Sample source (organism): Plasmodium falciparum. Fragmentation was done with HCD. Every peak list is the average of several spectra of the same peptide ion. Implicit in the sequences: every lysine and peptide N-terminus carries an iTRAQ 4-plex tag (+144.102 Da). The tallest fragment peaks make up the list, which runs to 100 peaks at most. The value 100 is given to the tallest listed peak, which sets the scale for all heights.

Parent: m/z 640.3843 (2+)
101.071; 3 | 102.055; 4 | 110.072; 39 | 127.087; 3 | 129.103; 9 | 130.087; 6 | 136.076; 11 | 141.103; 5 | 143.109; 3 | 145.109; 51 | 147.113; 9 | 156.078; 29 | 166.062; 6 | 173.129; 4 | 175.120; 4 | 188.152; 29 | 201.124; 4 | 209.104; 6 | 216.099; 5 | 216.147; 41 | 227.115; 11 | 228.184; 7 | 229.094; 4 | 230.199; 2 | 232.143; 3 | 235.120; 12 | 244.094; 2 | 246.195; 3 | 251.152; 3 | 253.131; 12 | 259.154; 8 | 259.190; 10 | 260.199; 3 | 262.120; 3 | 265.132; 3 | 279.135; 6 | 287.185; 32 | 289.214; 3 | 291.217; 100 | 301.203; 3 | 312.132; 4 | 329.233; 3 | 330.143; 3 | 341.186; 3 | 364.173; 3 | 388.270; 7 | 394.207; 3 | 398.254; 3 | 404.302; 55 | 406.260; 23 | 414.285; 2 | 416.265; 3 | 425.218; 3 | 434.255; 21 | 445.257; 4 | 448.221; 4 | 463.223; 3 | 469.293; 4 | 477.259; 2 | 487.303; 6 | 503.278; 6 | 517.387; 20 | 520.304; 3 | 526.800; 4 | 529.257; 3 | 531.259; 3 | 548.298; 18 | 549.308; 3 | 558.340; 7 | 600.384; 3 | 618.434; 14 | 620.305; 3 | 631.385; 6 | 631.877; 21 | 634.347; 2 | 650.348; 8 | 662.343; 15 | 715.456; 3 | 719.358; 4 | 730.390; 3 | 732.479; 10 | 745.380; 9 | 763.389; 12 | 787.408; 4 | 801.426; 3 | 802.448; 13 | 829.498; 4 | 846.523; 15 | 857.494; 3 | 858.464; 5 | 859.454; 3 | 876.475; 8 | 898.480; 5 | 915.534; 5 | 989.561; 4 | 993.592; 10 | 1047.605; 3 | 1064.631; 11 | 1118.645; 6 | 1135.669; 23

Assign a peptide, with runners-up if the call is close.
AAFNNTLLK - confident, 99%

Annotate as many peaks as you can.
intact tag 145.109; a1 188.152; int(NT) 216.099; b1 216.147; int(NN) 229.094; a2 259.190; int(FN) 262.120; b2 287.185; y1 291.217; int(NNT-H2O) 312.132; int(NNT) 330.143; y2 404.302; a3 406.260; b3 434.255; y3 517.387; a4 520.304; b4 548.298; b4 13C 549.308; y4 618.434; precursor-H2O++ 631.385; precursor-NH3++ 631.877; a5 634.347; b5 662.343; y5-NH3 715.456; y5 732.479; b6-H2O 745.380; b6 763.389; y6-NH3 829.498; y6 846.523; b7-H2O 858.464; b7-NH3 859.454; b7 876.475; b8 989.561; y7 993.592; y8-NH3 1047.605; y8 1064.631

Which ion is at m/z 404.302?
That peak, m/z 404.302, is y2: the last 2 residues (LK), charge 1+.